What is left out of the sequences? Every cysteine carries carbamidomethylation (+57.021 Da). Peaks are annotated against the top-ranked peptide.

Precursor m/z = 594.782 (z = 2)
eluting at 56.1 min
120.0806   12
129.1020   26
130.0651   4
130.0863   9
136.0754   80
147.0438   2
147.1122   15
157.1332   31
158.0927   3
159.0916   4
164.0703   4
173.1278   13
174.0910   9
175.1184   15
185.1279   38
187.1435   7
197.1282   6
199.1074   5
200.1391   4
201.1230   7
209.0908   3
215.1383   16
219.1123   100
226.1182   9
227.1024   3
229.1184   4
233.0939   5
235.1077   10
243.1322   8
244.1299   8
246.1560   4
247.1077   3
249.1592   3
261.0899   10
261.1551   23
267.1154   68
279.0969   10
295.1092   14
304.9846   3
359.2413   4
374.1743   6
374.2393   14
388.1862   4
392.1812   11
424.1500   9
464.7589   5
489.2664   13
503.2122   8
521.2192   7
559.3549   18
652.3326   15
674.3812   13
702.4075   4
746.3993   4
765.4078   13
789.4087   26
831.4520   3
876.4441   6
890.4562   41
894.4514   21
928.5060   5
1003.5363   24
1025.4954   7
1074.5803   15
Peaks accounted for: 129.1020 y1-H2O | 130.0863 y1-NH3 | 136.0754 imm Y | 147.1122 y1 | 244.1299 y2-NH3 | 261.1551 y2 | 267.1154 a2 | 295.1092 b2 | 374.1743 internal MEL | 374.2393 y3 | 392.1812 internal LYD | 424.1500 b3 | 489.2664 y4 | 521.2192 internal ELYD | 652.3326 y5 | 765.4078 y6 | 876.4441 y7-H2O | 894.4514 y7 | 1025.4954 y8
Possible peptides:
- YMELYDLNK, confident
Theoretical neutral mass: 1187.5533 Da
Explained intensity: 41%
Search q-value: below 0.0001
Precursor neutral mass: 1187.549 Da
Order taken from the database: none

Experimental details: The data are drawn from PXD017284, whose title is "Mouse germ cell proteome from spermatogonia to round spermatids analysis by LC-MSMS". Biological source: Mus musculus. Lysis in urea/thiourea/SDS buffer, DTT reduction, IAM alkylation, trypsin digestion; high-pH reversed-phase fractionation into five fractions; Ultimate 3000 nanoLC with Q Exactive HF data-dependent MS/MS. Conditions of this sample: material: male germ cells; time: round spermatids; fraction: fraction 1. Cleavage enzyme: trypsin. How were the spectra acquired? On Q Exactive HF, using HCD.